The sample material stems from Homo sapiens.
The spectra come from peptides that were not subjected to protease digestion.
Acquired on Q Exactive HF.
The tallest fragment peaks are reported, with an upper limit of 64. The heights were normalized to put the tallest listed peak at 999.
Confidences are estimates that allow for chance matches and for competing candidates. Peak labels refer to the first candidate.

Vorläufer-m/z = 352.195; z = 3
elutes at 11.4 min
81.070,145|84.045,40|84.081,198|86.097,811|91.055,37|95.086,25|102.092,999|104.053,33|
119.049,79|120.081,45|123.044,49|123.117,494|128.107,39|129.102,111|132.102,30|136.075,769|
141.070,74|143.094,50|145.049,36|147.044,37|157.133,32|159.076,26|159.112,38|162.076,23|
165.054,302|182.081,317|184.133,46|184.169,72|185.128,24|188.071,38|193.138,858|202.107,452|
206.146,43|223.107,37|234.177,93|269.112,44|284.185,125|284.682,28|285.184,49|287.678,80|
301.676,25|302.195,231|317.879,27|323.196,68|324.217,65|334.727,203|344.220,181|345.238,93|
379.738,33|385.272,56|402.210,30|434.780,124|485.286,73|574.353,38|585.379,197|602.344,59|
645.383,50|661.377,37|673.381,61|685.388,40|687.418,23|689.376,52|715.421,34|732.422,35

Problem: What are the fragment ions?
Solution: 182.081 [y1 +Y]; 269.112 [y2 +S]; 602.344 [b5]; 301.676 [b5^2]; 715.421 [b6 +L]; 84.081 [K-NH3 immonium]; 86.097 [L/I immonium]; 104.053 [M immonium]; 136.075 [Y immonium]

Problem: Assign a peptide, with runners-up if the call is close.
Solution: KRMSVLASY
Estimated probability: 95%

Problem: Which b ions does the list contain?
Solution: b5 and b6.